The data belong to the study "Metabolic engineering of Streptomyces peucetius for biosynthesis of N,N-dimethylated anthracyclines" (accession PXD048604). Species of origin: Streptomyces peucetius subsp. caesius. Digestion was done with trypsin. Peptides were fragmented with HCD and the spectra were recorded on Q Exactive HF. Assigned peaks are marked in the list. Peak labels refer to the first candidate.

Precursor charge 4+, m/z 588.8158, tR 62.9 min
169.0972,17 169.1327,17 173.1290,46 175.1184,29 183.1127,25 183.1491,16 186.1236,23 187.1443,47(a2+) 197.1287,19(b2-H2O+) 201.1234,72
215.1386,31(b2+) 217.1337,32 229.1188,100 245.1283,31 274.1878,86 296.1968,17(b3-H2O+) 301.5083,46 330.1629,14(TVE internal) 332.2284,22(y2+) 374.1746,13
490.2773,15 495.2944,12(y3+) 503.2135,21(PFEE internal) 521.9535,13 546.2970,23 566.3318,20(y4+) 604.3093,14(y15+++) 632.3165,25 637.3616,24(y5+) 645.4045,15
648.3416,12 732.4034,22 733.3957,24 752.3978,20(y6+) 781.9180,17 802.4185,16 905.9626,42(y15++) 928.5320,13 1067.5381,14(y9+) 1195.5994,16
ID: LTVEVPFEELKDSLDAAYK(cam)K
Probability: 35%
Lower-ranked matches: other - 65%